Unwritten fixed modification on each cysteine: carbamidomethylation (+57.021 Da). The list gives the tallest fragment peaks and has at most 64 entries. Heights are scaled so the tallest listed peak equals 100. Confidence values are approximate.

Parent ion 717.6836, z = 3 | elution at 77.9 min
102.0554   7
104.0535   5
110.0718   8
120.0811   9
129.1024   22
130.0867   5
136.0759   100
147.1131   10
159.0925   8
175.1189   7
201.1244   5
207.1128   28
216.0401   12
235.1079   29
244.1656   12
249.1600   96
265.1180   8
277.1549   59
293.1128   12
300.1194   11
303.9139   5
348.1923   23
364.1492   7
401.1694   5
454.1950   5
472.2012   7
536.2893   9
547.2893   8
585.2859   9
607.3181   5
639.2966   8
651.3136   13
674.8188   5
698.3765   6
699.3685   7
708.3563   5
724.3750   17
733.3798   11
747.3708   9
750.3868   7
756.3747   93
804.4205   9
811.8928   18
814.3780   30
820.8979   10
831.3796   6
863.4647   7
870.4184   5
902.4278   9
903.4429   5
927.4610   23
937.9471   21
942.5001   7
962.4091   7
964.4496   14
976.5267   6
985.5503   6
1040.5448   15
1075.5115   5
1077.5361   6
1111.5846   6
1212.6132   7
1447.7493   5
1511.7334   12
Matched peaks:
| m/z | ion |
|---|---|
| 147.11 | y(1) |
| 536.29 | y(4) |
| 651.31 | y(5) |
| 814.38 | y(6) |
| 927.46 | y(7) |
| 1040.54 | y(8) |
| 1111.58 | y(9) |
| 1511.73 | y(13) |
| 756.37 | y(13) 2+ |
| 820.90 | y(14) 2+ |
| 902.43 | y(15) 2+ |
| 937.95 | y(16) 2+ |
| 277.15 | b(2) |
| 348.19 | b(3) |
| 129.10 | y(1)-H2O |
| 130.09 | y(1)-NH3 |
| 863.46 | y(7)-CH4SO |
| 547.29 | y(9)-H2O 2+ |
| 1447.75 | y(13)-CH4SO |
| 724.38 | y(13)-CH4SO 2+ |
| 747.37 | y(13)-H2O 2+ |
| 811.89 | y(14)-H2O 2+ |
| 249.16 | a(2) |
| 207.11 | internal YA-CO |
| 235.11 | internal YA |
| 265.12 | internal YE-CO |
| 293.11 | internal YE |
| 300.12 | internal PSD |
| 364.15 | internal AYE |
| 401.17 | internal PSDT |
| 472.20 | internal PSDTA |
| 585.29 | internal PSDTAL |
| 102.06 | imm(E) |
| 104.05 | imm(M) |
| 136.08 | imm(Y) |
Best match: LYAYEPSDTALLYDNM[Oxidation]KK
ID confidence: 99%
Close rivals: n/a
Molecular formula: C97H147N21O32S
Monoisotopic mass: 2150.0242 Da
Intensity explained: 78%
Bonds covered: 11 of 17
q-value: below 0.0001
From protein: Anterior gradient protein 2 homolog (Agr2, O88312)
Organism: Mus musculus
Observed mass: 2150.029 Da

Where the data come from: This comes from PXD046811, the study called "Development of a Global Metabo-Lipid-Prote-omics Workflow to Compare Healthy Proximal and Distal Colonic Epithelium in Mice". Organism of origin: Mus musculus. Sample conditions: genotype: wild type; health: healthy. Protease used: trypsin. Fragmentation was carried out by HCD, with Q Exactive HF-X as the instrument.